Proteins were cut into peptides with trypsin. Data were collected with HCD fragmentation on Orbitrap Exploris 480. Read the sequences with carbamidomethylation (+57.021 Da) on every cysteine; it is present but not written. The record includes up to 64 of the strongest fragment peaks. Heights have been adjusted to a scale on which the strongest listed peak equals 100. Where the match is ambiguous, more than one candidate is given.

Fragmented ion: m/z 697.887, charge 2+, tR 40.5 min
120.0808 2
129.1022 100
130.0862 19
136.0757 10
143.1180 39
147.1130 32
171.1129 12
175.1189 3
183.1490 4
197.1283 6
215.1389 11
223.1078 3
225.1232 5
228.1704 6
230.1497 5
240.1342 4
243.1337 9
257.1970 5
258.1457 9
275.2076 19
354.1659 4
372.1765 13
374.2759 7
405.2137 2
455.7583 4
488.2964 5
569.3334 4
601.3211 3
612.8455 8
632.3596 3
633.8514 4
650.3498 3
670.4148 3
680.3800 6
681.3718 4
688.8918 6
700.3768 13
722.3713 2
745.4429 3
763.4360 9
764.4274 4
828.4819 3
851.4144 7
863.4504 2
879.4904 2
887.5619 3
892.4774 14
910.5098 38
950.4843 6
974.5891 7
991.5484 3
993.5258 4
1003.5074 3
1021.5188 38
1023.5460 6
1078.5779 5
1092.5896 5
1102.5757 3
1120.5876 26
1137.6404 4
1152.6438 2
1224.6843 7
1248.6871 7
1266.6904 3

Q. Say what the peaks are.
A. 175.1189 -> y1; 488.2964 -> y4; 700.3768 -> y6; 910.5098 -> y8; 455.7583 -> y8++; 1152.6438 -> y10; 243.1337 -> b2; 372.1765 -> b3; 1248.6871 -> y11-NH3; 225.1232 -> b2-H2O; 354.1659 -> b3-H2O; 215.1389 -> a2

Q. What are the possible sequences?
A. EIEIPLPDKQGR [98%]

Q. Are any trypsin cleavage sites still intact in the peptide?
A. The enzyme failed to cut after K9, giving a count of 1.